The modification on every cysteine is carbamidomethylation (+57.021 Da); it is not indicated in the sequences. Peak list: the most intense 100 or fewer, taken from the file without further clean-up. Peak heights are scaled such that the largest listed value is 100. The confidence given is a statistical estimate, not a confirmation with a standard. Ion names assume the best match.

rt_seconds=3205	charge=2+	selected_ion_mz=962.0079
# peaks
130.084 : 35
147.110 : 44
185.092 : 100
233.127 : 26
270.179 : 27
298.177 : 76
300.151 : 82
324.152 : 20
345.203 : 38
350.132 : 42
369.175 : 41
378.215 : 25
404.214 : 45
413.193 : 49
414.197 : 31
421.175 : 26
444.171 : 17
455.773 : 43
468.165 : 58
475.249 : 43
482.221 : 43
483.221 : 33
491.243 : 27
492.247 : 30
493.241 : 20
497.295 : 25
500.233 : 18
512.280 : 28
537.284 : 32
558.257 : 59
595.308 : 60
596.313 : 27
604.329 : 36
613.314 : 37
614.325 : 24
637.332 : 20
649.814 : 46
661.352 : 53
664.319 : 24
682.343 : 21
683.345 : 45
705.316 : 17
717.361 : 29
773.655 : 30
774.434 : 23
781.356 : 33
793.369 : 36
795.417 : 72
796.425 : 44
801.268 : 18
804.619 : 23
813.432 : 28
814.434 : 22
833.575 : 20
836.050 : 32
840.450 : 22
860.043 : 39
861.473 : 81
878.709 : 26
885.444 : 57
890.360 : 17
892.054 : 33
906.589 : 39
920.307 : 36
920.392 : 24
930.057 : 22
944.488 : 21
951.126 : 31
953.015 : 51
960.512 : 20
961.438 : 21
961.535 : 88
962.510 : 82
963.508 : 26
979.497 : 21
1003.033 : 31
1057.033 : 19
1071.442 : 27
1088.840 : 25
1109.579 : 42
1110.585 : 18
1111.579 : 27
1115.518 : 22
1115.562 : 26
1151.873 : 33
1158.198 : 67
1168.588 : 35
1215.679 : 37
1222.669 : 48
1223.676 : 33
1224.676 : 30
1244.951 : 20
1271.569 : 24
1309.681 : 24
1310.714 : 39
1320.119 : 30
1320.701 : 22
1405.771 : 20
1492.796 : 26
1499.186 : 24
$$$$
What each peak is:
  147.110 y1+ +K
  404.214 y3+ +EQ
  491.243 y4+ +S
  604.329 y5+ +L
  661.352 y6+ +G
  774.434 y7+ +L
  861.473 y8+ +S
  1109.579 y10+ +FT
  1222.669 y11+ +L
  1309.681 y12+ +S
  614.325 b6+
  130.084 y1-NH3+
  944.488 y9-H2O+
  1405.771 y13-NH3+
  1492.796 y14-NH3+
  683.345 b7-H2O+
  953.015 p-H2O++
  1110.585 y10+ isotope
  1223.676 y11+ isotope
  1224.676 y11+ 2nd isotope
Candidates, best first:
1. (carb)-AALDSLSLFTSLGLSEQK	moderate
Observed mass: 1922.001 Da

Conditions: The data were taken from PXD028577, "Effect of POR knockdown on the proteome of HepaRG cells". The sample originates from Homo sapiens. Experimental condition: strain: HepaRG; material: differentiated HepaRG cells. Proteins were proteolysed with trypsin. MS used: 6550 iFunnel Q-TOF LC/MS.